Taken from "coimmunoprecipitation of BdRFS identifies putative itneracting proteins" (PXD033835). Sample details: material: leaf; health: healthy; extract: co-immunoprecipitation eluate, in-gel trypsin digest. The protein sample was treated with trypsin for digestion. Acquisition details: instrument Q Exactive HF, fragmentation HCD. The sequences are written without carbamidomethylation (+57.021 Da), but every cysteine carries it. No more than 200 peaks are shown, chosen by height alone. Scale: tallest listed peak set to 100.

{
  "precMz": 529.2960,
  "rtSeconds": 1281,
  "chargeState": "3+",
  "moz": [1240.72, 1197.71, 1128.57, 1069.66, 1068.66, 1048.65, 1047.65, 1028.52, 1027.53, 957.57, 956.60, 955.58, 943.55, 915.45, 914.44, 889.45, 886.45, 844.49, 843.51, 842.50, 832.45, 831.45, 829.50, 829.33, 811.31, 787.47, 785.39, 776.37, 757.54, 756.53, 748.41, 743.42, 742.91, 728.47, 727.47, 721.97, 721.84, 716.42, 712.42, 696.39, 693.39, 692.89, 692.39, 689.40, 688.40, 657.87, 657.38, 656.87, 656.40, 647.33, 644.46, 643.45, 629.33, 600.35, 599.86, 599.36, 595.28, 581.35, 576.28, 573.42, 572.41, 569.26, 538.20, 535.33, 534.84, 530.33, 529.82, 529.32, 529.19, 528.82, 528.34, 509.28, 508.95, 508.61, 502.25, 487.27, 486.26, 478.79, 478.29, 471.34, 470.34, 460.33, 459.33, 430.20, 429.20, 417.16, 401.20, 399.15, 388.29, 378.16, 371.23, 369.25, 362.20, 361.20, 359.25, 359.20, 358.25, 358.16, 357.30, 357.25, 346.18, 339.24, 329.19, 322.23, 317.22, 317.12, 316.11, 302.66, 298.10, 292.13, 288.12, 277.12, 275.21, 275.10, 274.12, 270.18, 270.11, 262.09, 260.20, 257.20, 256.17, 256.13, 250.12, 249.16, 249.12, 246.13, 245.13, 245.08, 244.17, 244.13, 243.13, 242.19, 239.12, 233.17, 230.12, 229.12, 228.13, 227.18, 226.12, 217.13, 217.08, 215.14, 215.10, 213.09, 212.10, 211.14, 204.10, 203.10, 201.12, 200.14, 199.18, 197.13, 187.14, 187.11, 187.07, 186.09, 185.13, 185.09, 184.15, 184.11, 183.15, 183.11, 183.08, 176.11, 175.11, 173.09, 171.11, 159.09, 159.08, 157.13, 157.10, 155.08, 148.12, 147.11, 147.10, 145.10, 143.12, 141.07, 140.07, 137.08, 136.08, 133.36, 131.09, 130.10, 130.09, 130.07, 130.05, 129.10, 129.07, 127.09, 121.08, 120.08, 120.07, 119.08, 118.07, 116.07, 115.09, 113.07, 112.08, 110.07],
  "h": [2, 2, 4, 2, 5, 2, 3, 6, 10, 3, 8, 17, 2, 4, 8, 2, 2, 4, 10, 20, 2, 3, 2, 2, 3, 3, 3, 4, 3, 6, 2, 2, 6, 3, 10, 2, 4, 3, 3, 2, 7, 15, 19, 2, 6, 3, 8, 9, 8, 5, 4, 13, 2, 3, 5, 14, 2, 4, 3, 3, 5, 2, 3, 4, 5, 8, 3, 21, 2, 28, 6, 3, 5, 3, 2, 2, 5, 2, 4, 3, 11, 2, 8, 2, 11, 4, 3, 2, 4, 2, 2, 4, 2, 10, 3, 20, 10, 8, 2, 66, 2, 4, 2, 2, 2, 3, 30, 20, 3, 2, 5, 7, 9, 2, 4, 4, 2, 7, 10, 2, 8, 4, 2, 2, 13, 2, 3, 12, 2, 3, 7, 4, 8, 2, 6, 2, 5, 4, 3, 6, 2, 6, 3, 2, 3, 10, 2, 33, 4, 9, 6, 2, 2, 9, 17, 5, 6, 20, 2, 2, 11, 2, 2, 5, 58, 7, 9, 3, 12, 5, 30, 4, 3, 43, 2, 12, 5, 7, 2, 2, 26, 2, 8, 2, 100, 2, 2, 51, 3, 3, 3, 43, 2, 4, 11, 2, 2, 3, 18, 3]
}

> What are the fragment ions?
147.11 [y1], 260.20 [y2], 357.25 [y3], 470.34 [y4], 727.47 [y6], 842.50 [y7], 955.58 [y8], 478.29 [y8^2+], 1068.66 [y9], 534.84 [y9^2+], 1197.71 [y10], 599.36 [y10^2+], 656.87 [y11^2+], 692.39 [y12^2+], 742.91 [y13^2+], 203.10 [b2], 129.10 [y1-H2O], 130.09 [y1-NH3], 242.19 [y2-H2O], 339.24 [y3-H2O], 185.09 [b2-H2O], 256.13 [b3-H2O], 175.11 [a2], 270.11 [internal-TAD-H2O], 288.12 [internal-TAD], 298.10 [internal-ADE-H2O], 316.11 [internal-ADE], 358.16 [internal-DEL], 371.23 [internal-KEI], 417.16 [internal-TADE], 429.20 [internal-ADEL], 486.26 [internal-LDKE], 131.09 [y1-NH3 13C], 148.12 [y1 13C], 176.11 [a2 13C], 204.10 [b2 13C], 317.12 [internal-ADE 13C], 358.25 [y3 13C], 430.20 [internal-ADEL 13C], 471.34 [y4 13C], 535.33 [y9^2+ 13C], 599.86 [y10^2+ 13C], 692.89 [y12^2+ 13C], 693.39 [y12^2+ 13C2], 728.47 [y6 13C], 956.60 [y8 13C], 1069.66 [y9 13C]

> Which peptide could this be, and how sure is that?
TTADELLDKEIPLK (confidence 0.99)

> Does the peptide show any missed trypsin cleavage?
Yes: after K9 (1 in all).

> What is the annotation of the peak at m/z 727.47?
Ion y6 is the peak at m/z 727.47: the last 6 residues (KEIPLK), charge 1+.